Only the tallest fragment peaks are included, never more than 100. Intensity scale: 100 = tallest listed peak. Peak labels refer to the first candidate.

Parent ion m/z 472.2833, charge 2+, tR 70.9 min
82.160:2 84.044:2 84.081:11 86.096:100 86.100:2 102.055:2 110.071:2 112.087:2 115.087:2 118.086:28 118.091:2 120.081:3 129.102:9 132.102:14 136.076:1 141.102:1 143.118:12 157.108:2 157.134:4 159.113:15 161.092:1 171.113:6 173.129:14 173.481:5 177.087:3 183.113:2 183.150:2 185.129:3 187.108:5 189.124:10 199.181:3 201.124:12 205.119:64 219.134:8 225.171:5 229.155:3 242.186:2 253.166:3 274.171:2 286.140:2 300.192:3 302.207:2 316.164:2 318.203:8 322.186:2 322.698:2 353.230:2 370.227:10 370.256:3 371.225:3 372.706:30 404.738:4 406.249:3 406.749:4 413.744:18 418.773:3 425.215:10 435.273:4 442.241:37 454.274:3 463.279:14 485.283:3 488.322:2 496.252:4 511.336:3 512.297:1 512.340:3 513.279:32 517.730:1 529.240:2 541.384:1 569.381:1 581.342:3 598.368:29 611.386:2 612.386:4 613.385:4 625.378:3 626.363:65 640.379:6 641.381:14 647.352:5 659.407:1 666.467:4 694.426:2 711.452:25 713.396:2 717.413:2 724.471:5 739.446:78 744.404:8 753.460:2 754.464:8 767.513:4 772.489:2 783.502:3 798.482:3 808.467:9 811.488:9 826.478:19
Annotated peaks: 118.086 -> y1, 205.119 -> y2, 318.203 -> y3, 442.241 -> b4, 513.279 -> b5, 626.363 -> b6, 739.446 -> b7, 370.227 -> b7++, 826.478 -> b8, 413.744 -> b8++, 187.108 -> y2-H2O, 300.192 -> y3-H2O, 253.166 -> b2-NH3, 425.215 -> b4-NH3, 496.252 -> b5-NH3, 808.467 -> b8-H2O, 404.738 -> b8-H2O++, 485.283 -> a5, 598.368 -> a6, 711.452 -> a7, 798.482 -> a8, 463.279 -> precursor-H2O++, 143.118 -> int(LG-CO), 157.134 -> int(AI-CO), 171.113 -> int(LG), 173.129 -> int(LS-CO), 183.113 -> int(LS-H2O), 185.129 -> int(AI), 201.124 -> int(LS), 286.140 -> int(LGD), 86.096 -> imm(L/I), 112.087 -> imm(R-NH3)
Peptide call: RLGDAILSV
Reliability: high, 99%
Molecular formula: C41H74N12O13; Precursor error: +2.3 ppm; Explained intensity: 69%; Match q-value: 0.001; Organism: Homo sapiens

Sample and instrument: Organism: Homo sapiens. No protease was used to prepare these peptides. Spectra were recorded on Orbitrap Fusion using HCD fragmentation.